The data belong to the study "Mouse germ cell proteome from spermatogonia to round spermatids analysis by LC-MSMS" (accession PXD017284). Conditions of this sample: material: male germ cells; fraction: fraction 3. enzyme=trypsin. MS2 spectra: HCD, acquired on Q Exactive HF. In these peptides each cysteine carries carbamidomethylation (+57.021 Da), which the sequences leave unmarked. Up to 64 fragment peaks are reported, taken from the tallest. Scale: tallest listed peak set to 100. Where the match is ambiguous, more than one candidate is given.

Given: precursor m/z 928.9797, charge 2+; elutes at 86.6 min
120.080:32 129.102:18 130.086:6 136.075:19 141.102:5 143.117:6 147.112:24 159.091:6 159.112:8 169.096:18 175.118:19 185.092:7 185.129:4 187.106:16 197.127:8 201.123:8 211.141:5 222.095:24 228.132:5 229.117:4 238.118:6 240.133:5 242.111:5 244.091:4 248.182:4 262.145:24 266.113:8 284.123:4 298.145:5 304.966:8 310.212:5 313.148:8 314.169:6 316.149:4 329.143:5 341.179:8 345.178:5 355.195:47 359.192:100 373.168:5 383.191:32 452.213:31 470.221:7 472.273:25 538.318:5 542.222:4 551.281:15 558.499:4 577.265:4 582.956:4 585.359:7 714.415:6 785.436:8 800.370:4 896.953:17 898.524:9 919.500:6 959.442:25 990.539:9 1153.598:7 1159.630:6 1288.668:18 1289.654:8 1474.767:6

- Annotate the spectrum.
  147.11  y1
359.19  y3
472.27  y4
585.36  y5
785.44  y7
898.52  y8
1159.63  y10
1288.67  y11
1474.77  y13
284.12  b3
383.19  b4
470.22  b5
959.44  b9
129.10  y1-18
130.09  y1-17
341.18  y3-18
266.11  b3-18
452.21  b5-18
551.28  b6-18
185.09  a2
355.20  a4
159.11  int. VS-28
169.10  int. VS-18
185.13  int. IA
187.11  int. VS
201.12  int. VE-28
211.14  int. LP
229.12  int. VE
244.09  int. EN
314.17  int. IAE
316.15  int. SVE
120.08  imm(F)

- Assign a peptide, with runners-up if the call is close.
  (pyro)-QTAVSVENFIAELLPDK - near certain

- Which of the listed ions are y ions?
  y1, y3, y4, y5, y7, y8, y10, y11 and y13.

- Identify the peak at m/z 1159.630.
  Peak at m/z 1159.630, assigned y10: the last 10 residues (NFIAELLPDK), charge 1+.